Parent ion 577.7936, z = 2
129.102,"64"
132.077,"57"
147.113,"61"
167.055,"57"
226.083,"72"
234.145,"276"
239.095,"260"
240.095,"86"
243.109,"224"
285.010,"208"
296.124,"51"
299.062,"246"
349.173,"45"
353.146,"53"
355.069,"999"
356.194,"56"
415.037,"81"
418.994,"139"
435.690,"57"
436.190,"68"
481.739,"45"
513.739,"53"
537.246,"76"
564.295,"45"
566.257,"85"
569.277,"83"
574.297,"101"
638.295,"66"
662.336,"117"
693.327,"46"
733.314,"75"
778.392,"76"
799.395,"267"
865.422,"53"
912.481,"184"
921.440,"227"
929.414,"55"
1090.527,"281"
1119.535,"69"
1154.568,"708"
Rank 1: NQIHAEIDSK
Reliability: very high, 99%
Modifications: none
Precursor error: -0.1 ppm
Matched intensity: 30%
Bonds covered: 8 of 9
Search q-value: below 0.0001
From protein: ATP-dependent RNA helicase (LOC113496661, A0A7E5VTV9)
Taxon: Trichoplusia ni
Precursor neutral mass: 1153.573 Da
Stretches of unproven order: N1-Q2
Labelled peaks: 129.102 y1-18 | 147.113 y1 | 226.083 b2-17 | 234.145 y2 | 243.109 b2 | 349.173 y3 | 356.194 b3 | 564.295 b5 | 569.277 precursor-17^2 | 662.336 y6 | 693.327 b6 | 799.395 y7 | 912.481 y8 | 921.440 b8

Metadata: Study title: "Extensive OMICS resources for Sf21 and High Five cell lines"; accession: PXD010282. The study covers Spodoptera frugiperda and Trichoplusia ni. Recorded for this sample: strain: High Five; material: cells; extract: tryptic peptides, high pH reversed-phase prefractionated; method: MaxQuant Andromeda peak list, HCD FTMS. Proteins were subjected to digestion with trypsin. Note that fragments of known charge are reported as if singly charged.